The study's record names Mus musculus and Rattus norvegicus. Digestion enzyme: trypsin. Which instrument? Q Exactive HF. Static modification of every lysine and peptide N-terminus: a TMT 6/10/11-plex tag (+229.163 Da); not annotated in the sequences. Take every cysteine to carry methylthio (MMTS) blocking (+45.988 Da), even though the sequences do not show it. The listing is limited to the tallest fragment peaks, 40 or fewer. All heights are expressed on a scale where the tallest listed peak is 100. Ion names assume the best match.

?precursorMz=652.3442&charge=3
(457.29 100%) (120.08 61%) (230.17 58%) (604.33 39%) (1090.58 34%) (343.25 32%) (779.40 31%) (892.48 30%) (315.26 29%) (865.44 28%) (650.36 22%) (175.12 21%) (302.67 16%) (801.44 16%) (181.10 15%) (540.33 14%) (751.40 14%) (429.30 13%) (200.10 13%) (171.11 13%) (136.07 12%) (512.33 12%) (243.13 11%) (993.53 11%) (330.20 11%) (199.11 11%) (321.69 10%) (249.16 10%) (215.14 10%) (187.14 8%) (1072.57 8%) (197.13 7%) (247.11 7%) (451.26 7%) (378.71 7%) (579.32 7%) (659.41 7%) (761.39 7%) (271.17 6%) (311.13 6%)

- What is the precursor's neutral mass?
  The value is 1954.011 Da, the product of (m/z − 1.00728) and 3.

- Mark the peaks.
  [(175.12, "y_1 +R"), (451.26, "y_3 +YI"), (579.32, "y_4 +Q"), (650.36, "y_5 +A"), (779.40, "y_6 +E"), (892.48, "y_7 +L"), (993.53, "y_8 +T"), (1090.58, "y_9 +P"), (343.25, "b_1 +I"), (457.29, "b_2 +N"), (604.33, "b_3 +M[+15.9949]"), (751.40, "b_4 +F"), (865.44, "b_5 +N"), (271.17, "y_2-NH3"), (761.39, "y_6-H2O"), (1072.57, "y_9-H2O"), (540.33, "b_3-CH4SO"), (801.44, "b_5-CH4SO"), (315.26, "a_1"), (429.30, "a_2"), (171.11, "int(PT-CO)"), (181.10, "int(PT-H2O)"), (187.14, "int(TL-CO)"), (197.13, "int(TL-H2O)"), (199.11, "int(PT)"), (200.10, "int(AQ)"), (215.14, "int(TL)"), (243.13, "int(LE)"), (120.08, "imm. F"), (136.07, "imm. Y"), (230.17, "intact tag")]

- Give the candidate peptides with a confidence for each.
  INM[+15.9949]FNPTLEAQYIR
Reliability: 99%

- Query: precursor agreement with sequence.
  The m/z calculates to 652.3468, so the error is -4.0 ppm.

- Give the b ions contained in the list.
  b1, b2, b3, b4 and b5.

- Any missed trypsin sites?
  No.

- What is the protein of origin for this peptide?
  Lactadherin (Mfge8, P70490, Rattus norvegicus), residues 235 to 248.